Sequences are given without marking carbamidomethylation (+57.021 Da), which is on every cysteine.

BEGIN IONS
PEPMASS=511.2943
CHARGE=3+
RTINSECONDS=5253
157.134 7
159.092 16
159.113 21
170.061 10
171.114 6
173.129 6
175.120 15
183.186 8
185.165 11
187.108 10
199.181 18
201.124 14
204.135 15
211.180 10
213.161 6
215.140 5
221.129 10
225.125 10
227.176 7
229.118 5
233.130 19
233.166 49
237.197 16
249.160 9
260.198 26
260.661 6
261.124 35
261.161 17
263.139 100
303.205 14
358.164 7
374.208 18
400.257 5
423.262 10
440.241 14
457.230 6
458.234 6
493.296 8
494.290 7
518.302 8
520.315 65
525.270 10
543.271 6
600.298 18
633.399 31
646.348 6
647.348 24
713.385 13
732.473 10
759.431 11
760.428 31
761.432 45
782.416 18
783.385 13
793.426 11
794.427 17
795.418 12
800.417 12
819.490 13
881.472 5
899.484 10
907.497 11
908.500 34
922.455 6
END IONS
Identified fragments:
  260.198 y2
  260.661 y4++
  263.139 b5-H2O++
  374.208 internal LPY
  423.262 y3
  520.315 y4
  525.270 b5-H2O
  600.298 b6
  633.399 y5
  713.385 b7
  732.473 y6
  783.385 b8-NH3
  800.417 b8
  881.472 b9-H2O
  899.484 b9
Best candidate: KAVEN(deam)GLSVLPYIK, 85%
Chemical formula: C71H118N16O21 | Monoisotopic mass: 1530.8657 Da | Mass error: -3.0 ppm | Bond coverage: 7 of 13 | Measured neutral mass: 1530.861 Da | Order not fixed by the main ion series: K1-G6, I13-K14

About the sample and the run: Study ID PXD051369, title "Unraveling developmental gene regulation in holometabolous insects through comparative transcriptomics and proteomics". The specimen is from Bombyx mori. Recorded for this sample: material: whole animal; time: pupa, day 3 post-pupation; stage: pupa. The proteins underwent trypsin digestion. Instrument: Orbitrap Exploris 480, HCD.